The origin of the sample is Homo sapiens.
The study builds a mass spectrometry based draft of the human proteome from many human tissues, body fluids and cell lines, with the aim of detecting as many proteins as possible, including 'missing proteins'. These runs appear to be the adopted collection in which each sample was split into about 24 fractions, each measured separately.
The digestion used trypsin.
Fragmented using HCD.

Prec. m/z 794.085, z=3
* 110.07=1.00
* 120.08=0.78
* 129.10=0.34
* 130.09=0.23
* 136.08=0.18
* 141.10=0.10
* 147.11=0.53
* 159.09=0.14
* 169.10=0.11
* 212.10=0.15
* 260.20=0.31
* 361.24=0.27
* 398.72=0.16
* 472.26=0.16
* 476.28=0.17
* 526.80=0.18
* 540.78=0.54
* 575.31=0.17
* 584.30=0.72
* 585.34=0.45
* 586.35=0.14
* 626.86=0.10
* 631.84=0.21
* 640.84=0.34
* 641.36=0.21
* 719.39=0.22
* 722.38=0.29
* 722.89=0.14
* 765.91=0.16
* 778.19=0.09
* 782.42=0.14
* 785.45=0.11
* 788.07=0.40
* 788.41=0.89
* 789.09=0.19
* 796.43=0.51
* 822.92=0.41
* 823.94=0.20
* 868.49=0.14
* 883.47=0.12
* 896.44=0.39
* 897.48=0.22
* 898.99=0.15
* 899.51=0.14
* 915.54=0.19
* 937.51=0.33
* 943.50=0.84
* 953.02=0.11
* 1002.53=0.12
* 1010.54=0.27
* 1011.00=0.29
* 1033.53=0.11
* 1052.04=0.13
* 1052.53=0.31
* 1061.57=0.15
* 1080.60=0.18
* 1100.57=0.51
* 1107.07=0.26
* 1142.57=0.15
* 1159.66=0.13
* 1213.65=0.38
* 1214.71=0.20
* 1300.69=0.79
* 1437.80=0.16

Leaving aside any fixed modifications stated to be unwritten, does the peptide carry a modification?
No, none to report.

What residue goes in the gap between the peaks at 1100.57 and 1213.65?
The step is 113.08; leucine or isoleucine (L/I) has residue mass 113.08 and matches it.

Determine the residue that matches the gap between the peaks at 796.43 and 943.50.
The match is phenylalanine (F): gap 147.07, residue mass 147.07.

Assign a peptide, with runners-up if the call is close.
RVSIEPNFHSLYSNFLDTLK [99%]

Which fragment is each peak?
110.07 is immonium H, 788.41 is precursor-NH3+++, 943.50 is b8, 1300.69 is y11, 120.08 is b2-NH3++, 584.30 is b10++, 540.78 is b9++, 147.11 is y1, 796.43 is b7, 1100.57 is y9, 585.34 is b5, 822.92 is b14++, 788.07 is precursor-H2O+++, 896.44 is b15++, 1213.65 is y10, 129.10 is y1-H2O, 640.84 is b11++, 937.51 is y8, 1052.53 is b18-NH3++, 260.20 is y2, 722.38 is b12++, 1011.00 is y17-NH3++, 361.24 is y3, 130.09 is y1-NH3, 631.84 is b11-H2O++, 136.08 is immonium Y, 476.28 is y4, 398.72 is b7++, 212.10 is int PN

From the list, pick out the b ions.
b5, b7, b8, b9, b10, b11, b12, b14 and b15.

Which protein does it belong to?
CCR4-NOT transcription complex subunit 1 (CNOT1, A5YKK6), residues 1138 to 1157.

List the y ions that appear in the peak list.
y1, y2, y3, y4, y8, y9, y10 and y11.

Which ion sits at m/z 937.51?
m/z 937.51 is identified as y8, representing the last 8 residues (SNFLDTLK), charge 1+.